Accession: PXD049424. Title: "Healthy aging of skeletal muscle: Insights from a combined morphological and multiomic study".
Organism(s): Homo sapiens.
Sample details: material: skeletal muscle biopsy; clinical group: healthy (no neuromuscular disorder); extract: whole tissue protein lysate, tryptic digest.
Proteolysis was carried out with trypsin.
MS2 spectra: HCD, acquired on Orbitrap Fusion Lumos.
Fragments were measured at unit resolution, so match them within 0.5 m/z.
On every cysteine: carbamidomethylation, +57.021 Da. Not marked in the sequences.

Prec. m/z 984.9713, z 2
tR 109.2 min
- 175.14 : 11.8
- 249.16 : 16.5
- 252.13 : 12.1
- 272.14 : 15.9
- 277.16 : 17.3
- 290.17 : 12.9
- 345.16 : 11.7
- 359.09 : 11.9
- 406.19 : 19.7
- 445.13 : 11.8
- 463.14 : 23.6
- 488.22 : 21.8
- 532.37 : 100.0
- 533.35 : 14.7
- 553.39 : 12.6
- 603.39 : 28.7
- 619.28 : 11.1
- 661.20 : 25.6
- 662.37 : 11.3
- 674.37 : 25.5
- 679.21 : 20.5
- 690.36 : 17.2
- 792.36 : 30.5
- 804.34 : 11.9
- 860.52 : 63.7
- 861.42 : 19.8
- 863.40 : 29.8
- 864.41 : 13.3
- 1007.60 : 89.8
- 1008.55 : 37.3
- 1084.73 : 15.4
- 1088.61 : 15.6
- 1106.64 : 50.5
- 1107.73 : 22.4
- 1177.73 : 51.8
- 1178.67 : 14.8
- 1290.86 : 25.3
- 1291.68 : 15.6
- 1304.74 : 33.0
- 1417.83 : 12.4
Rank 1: (ac)-MSSDSELAVFGEAAPFLR
Assignment confidence: near certain, 99%
Mods: acetylation on the N-terminus
Molecular formula: C87H133N21O29S
Theoretical neutral mass: 1967.9299 Da
Matched intensity: 75%
Observed mass: 1967.928 Da
Stretches of unproven order: M1-D4, S5-E6, G11-E12, P15-L17
Peak assignments:
  175.14 y_1
  532.37 y_4
  603.39 y_5
  674.37 y_6
  860.52 y_8
  1007.60 y_9
  1106.64 y_10
  1177.73 y_11
  1290.86 y_12
  463.14 b_4
  679.21 b_6
  792.36 b_7
  863.40 b_8
  1088.61 y_10-H2O
  445.13 b_4-H2O
  661.20 b_6-H2O
  533.35 y_4 isotope
  662.37 b_6-H2O isotope
  861.42 y_8 isotope
  864.41 b_8 isotope
  1008.55 y_9 isotope
  1107.73 y_10 isotope
  1178.67 y_11 isotope
  1291.68 y_12 isotope